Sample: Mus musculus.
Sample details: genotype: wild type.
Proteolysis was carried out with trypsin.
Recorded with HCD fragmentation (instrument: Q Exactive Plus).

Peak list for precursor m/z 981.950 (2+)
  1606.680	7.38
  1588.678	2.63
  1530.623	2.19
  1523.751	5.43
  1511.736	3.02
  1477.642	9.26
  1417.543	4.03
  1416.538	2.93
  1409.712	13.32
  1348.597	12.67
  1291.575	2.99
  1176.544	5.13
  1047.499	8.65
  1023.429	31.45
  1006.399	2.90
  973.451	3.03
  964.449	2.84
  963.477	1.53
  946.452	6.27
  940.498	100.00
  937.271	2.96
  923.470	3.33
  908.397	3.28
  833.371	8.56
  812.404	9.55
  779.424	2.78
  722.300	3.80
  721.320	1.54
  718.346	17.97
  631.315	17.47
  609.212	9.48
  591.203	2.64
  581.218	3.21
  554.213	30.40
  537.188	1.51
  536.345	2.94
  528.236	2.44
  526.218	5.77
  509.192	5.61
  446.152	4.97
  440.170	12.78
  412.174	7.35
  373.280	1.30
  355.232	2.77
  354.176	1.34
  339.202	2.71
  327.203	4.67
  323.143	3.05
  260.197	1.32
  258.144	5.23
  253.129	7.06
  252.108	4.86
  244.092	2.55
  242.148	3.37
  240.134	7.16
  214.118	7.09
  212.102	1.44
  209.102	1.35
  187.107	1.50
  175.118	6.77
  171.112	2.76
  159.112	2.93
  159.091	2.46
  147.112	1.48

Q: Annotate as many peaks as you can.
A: 175.118 [y1] | 631.315 [y6] | 718.346 [y7] | 833.371 [y8] | 946.452 [y9] | 1047.499 [y10] | 1176.544 [y11] | 1291.575 [y12] | 1348.597 [y13] | 1477.642 [y14] | 1606.680 [y15] | 171.112 [b2] | 258.144 [b3] | 1588.678 [y15-H2O] | 240.134 [b3-H2O] | 339.202 [b4-H2O]

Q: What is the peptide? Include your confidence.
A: VASVEEGDETLDSPGSQSR
Confidence: 99%
Other candidates: none

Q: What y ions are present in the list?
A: y1, y6, y7, y8, y9, y10, y11, y12, y13, y14 and y15.